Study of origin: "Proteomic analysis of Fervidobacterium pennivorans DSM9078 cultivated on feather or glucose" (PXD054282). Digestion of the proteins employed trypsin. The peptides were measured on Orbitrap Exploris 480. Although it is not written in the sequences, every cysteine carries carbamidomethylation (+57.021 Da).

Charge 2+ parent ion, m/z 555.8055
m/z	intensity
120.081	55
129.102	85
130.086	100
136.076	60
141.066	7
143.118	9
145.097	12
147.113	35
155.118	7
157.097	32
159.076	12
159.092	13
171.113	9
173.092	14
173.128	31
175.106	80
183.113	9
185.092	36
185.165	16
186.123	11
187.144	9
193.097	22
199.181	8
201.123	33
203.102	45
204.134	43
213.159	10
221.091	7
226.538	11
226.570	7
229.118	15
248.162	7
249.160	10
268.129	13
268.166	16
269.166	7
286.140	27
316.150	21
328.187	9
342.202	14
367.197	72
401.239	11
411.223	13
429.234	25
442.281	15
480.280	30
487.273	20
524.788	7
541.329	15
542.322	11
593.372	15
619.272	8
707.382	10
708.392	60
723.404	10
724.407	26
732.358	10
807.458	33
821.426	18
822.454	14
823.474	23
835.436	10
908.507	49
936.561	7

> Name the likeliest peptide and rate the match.
TTTVDIIYGK
Estimated confidence: confident, 99%

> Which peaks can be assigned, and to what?
129.102: y1-H2O | 130.086: y1-NH3 | 136.076: immonium Y | 147.113: y1 | 173.128: int(TV-CO) | 175.106: a2 | 183.113: int(TV-H2O) | 185.092: b2-H2O | 186.123: y2-H2O | 193.097: int(YG-CO) | 201.123: int(TV) | 203.102: b2 | 204.134: y2 | 221.091: int(YG) | 229.118: int(DI) | 286.140: b3-H2O | 316.150: int(TVD) | 328.187: int(VDI) | 342.202: int(DII) | 367.197: y3 | 429.234: int(TVDI) | 480.280: y4 | 708.392: y6 | 807.458: y7 | 908.507: y8
Probable second peptide in the scan: KVM[Oxidation]EDILNAFREGK (3+, m/z 555.96): 619.272: b5 | 707.382: y6 | 732.358: b6 | 821.426: y7